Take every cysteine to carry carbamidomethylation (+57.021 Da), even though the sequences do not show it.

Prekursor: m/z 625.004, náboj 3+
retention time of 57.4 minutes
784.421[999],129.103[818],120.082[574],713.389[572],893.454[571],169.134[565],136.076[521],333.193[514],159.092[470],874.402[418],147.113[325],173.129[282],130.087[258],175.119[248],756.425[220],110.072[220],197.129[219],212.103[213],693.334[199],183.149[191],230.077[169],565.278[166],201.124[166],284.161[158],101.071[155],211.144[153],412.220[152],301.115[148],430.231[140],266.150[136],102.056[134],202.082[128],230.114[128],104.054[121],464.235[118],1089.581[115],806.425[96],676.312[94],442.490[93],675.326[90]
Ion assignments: 101.071 imm. Q, 102.056 imm. E, 104.054 imm. M, 129.103 y1-H2O, 130.087 y1-NH3, 147.113 y1, 159.092 imm. W, 169.134 internal PV-CO, 173.129 internal SI-CO, 197.129 internal PV, 201.124 internal SI, 212.103 internal QT-H2O, 230.077 internal GGD, 230.114 internal QT, 266.150 internal PVS-H2O, 284.161 internal PVS, 301.115 internal GGDA, 333.193 y2, 430.231 internal SIQT, 464.235 y3, 565.278 y4, 675.326 y5-H2O, 676.312 y5-NH3, 693.334 y5, 713.389 b7, 756.425 a8, 784.421 b8, 806.425 y6, 893.454 y7, 1089.581 y9
Candidates:
1) KIEIGGDAPVSIQTMWK: 99%
Elemental formula: C84H137N21O25S
Intensity explained: 76%
Bonds covered: 9 of 16
Protein match: 4-hydroxy-3-methylbut-2-en-1-yl diphosphate synthase (flavodoxin) (ispG, A0A0B7GXU9)
Location: 20-36
Neutral mass: 1871.990 Da

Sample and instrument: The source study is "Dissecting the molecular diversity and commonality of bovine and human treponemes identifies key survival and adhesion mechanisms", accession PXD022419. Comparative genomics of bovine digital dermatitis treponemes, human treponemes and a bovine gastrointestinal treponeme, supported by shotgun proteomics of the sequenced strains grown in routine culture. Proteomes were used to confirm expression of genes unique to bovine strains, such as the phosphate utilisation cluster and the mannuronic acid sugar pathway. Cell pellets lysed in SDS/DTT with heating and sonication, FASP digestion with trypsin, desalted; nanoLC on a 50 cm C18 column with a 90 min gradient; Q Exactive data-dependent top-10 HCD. The sample: material: cell pellet. enzyme=trypsin. Mass spectrometer used: Q Exactive.